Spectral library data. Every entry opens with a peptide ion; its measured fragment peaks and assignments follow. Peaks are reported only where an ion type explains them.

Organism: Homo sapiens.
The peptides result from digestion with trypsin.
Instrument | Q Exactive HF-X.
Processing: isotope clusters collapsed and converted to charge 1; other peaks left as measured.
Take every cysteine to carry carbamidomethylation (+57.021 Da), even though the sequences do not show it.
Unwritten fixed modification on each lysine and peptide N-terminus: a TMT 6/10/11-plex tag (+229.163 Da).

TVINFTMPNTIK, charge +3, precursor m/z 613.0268
104.0531 [22] [imm M]
120.0811 [71] [imm F]
212.1037 [27] [int. PN]
230.1711 [63] [whole tag]
295.1410 [9] [int. PNT-H2O]
313.1516 [16] [int. PNT]
331.2189 [23] [b1]
376.2770 [100] [y1]
402.2927 [10] [a2]
430.2878 [67] [b2]
489.3613 [41] [y2]
543.3724 [51] [b3]
590.4097 [32] [y3]
657.4157 [84] [b4]
687.4238 [11] [y4-NH3]
704.4531 [26] [y4]
776.4901 [13] [a5]
783.4960 [8] [y5-H2O]
784.4821 [8] [y5-NH3]
801.5063 [59] [y5]
804.4837 [16] [b5]
887.5223 [11] [b6-H2O]
905.5325 [12] [b6]
Match confidence: near certain, 99%

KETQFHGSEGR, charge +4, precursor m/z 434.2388
102.0552 [7] [imm E]
110.0715 [100] [imm H]
112.0871 [12] [imm R-NH3]
120.0810 [35] [imm F]
158.0927 [18] [y1-NH3]
175.1194 [45] [y1]
195.0880 [6] [int. HG]
215.1144 [6] [y2-NH3]
230.1708 [84] [whole tag]
232.1410 [18] [y2]
448.2155 [6] [y4]
505.2376 [36] [y5]
587.4297 [5] [b1]
642.2964 [11] [y6]
688.4763 [8] [a2]
716.4723 [18] [b2]
789.5251 [16] [a3]
799.5085 [8] [b3-H2O]
817.5191 [27] [b3]
917.5837 [49] [a4]
945.5792 [25] [b4]
Match confidence: near certain, 99%

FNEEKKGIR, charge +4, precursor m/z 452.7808
102.0552 [4] [imm E]
112.0872 [3] [imm R-NH3]
120.0811 [7] [imm F]
158.0929 [4] [y1-NH3]
175.1195 [26] [y1]
230.1709 [45] [whole tag]
377.2394 [4] [b1]
491.2832 [5] [b2]
545.3296 [4] [b8+++]
620.3260 [5] [b3]
1059.7427 [4] [y5]
1188.7863 [4] [y6]
1431.8678 [6] [y8]
1492.9165 [4] [a7]
1520.9061 [9] [b7]
1808.1024 [100] [p]
Match confidence: near certain, 99%

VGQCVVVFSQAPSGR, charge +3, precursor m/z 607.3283
120.0810 [75] [imm F]
133.0433 [24] [imm C(cam)]
175.1194 [32] [y1]
230.1709 [100] [whole tag]
416.2262 [28] [y4]
487.2633 [22] [y5]
514.3203 [20] [b3]
674.3508 [49] [b4]
702.3550 [23] [y7]
773.4205 [42] [b5]
849.4194 [28] [y8]
872.4881 [36] [b6]
Match confidence: near certain, 99%

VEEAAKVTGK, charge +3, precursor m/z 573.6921
230.1709 [100] [whole tag]
301.2445 [10] [a1]
329.2392 [9] [b1]
376.2765 [18] [y1]
433.2982 [7] [y2]
458.2820 [8] [b2]
534.3465 [12] [y3]
587.3248 [7] [b3]
633.4150 [8] [y4]
658.3619 [4] [b4]
729.3990 [4] [b5]
1086.6572 [11] [b6]
Match confidence: near certain, 99%